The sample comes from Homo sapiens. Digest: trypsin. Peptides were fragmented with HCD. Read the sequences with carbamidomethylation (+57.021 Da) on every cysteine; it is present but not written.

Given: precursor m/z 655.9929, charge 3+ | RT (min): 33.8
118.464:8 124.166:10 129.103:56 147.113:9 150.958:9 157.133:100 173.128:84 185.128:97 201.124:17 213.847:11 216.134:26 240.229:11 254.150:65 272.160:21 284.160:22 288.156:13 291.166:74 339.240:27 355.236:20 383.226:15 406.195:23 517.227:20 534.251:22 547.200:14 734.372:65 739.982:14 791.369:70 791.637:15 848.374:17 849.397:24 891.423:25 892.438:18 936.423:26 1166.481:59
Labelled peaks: 147.11 = y1 +K | 291.17 = y3 +GS | 406.20 = y4 +D | 534.25 = y5 +Q | 734.37 = y7 +TV | 849.40 = y8 +D | 936.42 = y9 +S | 1166.48 = y11 +DD | 791.37 = y15 2+ | 891.42 = y17 2+ +SI | 185.13 = b2 +LA | 272.16 = b3 +S | 129.10 = y1-H2O | 216.13 = y2-H2O | 517.23 = y5-NH3 | 254.15 = b3-H2O | 157.13 = a2 | 173.13 = internal-SI-CO | 201.12 = internal-SI | 288.16 = internal-TVS
Assignment: LASITVSKDDSDTVQDGSK - 99%
Modified residues: none; Elemental formula: C80H136N22O35; Calculated monoisotopic mass: 1964.9538 Da; Error: +1.5 ppm; Share of listed intensity explained: 81%; Source protein: Flagellum-associated coiled-coil domain-containing protein 1 (FLACC1, Q96Q35); Measured neutral mass: 1964.957 Da